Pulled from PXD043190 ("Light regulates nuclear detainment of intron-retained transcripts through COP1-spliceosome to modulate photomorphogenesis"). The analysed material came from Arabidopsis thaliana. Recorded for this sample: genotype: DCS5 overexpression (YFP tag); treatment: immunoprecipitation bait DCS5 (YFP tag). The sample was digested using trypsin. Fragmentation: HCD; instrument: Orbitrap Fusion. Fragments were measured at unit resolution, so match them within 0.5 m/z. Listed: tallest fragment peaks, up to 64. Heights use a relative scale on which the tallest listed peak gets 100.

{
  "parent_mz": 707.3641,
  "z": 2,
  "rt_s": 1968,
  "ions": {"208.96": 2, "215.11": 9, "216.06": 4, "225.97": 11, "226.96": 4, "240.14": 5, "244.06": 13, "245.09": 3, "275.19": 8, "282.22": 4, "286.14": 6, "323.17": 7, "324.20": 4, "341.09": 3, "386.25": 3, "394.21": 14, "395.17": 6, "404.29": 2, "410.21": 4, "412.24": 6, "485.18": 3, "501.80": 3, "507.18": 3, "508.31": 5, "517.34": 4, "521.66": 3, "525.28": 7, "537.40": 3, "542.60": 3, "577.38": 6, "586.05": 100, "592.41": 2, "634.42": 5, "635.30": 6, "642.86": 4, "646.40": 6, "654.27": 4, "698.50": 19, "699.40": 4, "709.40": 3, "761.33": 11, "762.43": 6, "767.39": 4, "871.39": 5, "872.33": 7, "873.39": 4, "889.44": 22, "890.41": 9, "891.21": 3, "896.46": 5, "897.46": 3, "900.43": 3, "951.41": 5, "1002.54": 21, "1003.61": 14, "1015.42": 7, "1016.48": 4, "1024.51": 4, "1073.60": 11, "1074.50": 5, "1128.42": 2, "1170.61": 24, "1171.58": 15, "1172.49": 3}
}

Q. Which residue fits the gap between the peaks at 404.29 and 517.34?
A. Gap of 113.05 observed, consistent with residue mass 113.08 for leucine or isoleucine (L/I).

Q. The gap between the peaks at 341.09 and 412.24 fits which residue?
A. Delta = 71.15; match: alanine (A) (residue mass 71.04).

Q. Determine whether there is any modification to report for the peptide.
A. Negative.

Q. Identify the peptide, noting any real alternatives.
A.
* ENPALQDEIEKK (confidence 99%)

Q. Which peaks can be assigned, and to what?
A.
b2-H2O 225.97
b2 244.06
y2 275.19
b3-H2O 323.17
b3 341.09
y3-H2O 386.25
b4-H2O 394.21
y3 404.29
b4 412.24
y8^2 501.80
b5-H2O 507.18
b5-NH3 508.31
y4 517.34
b5 525.28
y9^2 537.40
y10^2 586.05
b6-H2O 635.30
y11^2 642.86
y5 646.40
prec-H2O^2 698.50
y6 761.33
y6+i 762.43
y7-H2O 871.39
y7 889.44
y7+i 890.41
y8 1002.54
y8+i 1003.61
y9 1073.60
y9+i 1074.50
y10 1170.61
y10+i 1171.58

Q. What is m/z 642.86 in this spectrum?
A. The peak at m/z 642.86 is assigned to y11^2, which represents the last 11 residues (NPALQDEIEKK), charge 2+.

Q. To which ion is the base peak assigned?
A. The peak at m/z 586.05 is y10^2: the last 10 residues (PALQDEIEKK), charge 2+.

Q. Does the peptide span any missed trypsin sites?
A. Missed cleavage count: 1; located after K11.